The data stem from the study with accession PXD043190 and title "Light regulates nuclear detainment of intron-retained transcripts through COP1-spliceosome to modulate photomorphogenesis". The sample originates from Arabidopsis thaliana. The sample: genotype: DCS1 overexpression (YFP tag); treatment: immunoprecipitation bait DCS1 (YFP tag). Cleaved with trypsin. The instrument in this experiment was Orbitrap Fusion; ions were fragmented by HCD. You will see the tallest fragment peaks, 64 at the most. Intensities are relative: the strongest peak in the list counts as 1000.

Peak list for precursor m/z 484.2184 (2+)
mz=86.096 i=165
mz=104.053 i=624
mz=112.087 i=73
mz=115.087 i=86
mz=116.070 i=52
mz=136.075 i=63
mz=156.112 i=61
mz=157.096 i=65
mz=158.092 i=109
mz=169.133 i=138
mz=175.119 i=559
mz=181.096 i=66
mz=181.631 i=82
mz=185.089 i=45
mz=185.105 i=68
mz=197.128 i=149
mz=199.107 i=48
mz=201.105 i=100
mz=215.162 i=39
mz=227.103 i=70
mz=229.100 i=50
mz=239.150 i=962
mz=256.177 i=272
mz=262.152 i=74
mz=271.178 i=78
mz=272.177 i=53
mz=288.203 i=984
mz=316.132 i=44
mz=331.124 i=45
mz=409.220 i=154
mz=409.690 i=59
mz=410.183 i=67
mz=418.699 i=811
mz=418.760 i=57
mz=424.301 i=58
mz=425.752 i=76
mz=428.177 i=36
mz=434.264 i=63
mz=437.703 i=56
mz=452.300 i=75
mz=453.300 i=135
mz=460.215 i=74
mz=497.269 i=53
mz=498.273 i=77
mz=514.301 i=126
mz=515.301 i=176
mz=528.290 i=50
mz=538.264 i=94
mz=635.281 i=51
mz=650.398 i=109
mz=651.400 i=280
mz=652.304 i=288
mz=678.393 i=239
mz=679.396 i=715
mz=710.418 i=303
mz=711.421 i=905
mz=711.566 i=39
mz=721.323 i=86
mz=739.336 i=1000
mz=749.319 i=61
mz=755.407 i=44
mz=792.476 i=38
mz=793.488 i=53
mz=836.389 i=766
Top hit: MPSNEFSR (confident, 99%)
Share of listed intensity explained: 41%; Source protein: Proliferating cellular nuclear antigen 1 (PCNA, Q9M7Q7); Protein positions: 139-146; Organism: Arabidopsis thaliana
Labelled peaks: 175.12 y1 +R, 262.15 y2 +S, 409.22 y3 +F, 538.26 y4 +E, 652.30 y5 +N, 739.34 y6 +S, 836.39 y7 +P, 418.70 y7++, 229.10 b2 +MP, 316.13 b3 +S, 158.09 y1-NH3, 635.28 y5-NH3, 721.32 y6-H2O, 409.69 y7-H2O++, 410.18 y7-NH3++, 201.11 a2, 331.12 SNE internal, 428.18 PSNE internal, 104.05 imm M, 112.09 imm R-NH3
Looks chimeric with: VRPVPEIR (2+, m/z 483.30): 256.18 b2, 288.20 y2, 452.30 b4, 514.30 y4, 678.39 b6, 710.42 y6